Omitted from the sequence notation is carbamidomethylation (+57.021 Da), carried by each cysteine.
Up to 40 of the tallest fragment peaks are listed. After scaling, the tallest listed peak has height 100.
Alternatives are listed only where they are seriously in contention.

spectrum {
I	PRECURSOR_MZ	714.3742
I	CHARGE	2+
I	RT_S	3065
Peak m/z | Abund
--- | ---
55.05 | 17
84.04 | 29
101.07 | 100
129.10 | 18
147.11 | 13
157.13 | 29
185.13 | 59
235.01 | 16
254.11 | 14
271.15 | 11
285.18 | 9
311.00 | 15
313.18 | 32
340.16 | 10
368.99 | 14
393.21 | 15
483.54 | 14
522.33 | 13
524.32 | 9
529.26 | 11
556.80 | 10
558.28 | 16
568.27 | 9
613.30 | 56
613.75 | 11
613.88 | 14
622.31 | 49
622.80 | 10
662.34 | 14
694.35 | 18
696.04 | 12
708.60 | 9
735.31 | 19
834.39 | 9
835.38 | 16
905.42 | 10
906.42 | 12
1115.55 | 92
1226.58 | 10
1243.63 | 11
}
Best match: ALQPLAVAEGSEDK (strong, 90%)
Formula: C61H102N16O23
Calculated monoisotopic mass: 1426.7304 Da
Precursor error: +2.4 ppm
Explained intensity: 63%
Bonds covered: 5 of 13
From protein: ATP-dependent Clp protease proteolytic subunit (L484_009738, W9QCW7)
Annotation:
101.07  Q immonium
1115.55  y11
185.13  b2
613.30  y12-H2O²⁺
622.31  y12²⁺
313.18  b3
84.04  E-H2O immonium
157.13  a2
735.31  y7
558.28  y11²⁺
393.21  b4-NH3
1243.63  y12
1226.58  y12-NH3
905.42  y9
834.39  y8

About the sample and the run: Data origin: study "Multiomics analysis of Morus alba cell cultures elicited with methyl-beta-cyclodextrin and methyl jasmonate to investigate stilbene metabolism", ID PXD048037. Species: Morus alba. Sample details: material: suspension culture cells; extract: total protein, phenol extraction, tryptic digest. The protease here was trypsin. Instrument used: 6550 iFunnel Q-TOF LC/MS. Fragmentation used: CID.